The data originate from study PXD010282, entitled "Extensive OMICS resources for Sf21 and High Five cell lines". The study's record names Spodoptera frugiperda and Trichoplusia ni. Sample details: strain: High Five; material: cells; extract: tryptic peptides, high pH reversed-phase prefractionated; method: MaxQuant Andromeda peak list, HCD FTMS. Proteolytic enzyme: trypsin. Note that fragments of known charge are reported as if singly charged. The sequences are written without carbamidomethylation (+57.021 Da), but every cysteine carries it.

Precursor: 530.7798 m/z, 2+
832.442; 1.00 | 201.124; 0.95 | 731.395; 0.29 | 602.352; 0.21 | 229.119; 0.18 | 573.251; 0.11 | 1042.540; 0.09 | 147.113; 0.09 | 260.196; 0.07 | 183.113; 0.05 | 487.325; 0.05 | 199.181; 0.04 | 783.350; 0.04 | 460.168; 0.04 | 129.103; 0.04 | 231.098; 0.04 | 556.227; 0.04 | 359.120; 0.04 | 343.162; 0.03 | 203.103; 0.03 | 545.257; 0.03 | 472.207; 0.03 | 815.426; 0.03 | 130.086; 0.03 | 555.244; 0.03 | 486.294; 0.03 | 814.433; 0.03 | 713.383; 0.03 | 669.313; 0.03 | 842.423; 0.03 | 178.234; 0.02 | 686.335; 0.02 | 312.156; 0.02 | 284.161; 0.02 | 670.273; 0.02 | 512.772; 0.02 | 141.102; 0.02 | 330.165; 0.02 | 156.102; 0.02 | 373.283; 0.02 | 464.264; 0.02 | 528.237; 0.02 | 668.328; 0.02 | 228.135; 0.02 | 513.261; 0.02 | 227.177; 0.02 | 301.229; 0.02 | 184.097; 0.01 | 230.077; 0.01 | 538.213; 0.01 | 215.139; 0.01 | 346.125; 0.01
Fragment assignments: y7 832.442, a2 201.124, y6 731.395, y5 602.352, b2 229.119, y1 147.113, y2 260.196, y4 487.325, LL-CO internal 199.181, b7-H2O 783.350, TEDN internal 460.168, y1-H2O 129.103, TE internal 231.098, b5-H2O 556.227, EDN internal 359.120, DNL internal 343.162, TE-CO internal 203.103, EDNL internal 472.207, y1-NH3 130.086, y7-H2O 814.433, y6-H2O 713.383, b3-H2O 312.156, b6-H2O 670.273, b3 330.165, y3 373.283, y8-H2O^2 464.264, NL internal 228.135, LL internal 227.177, DN internal 230.077, LT internal 215.139, TED internal 346.125
Ranking:
- DLTEDNLLK: 99%
Calculated monoisotopic mass: 1059.5448 Da
Precursor error: +0.2 ppm
Species: Trichoplusia ni
Observed mass: 1059.545 Da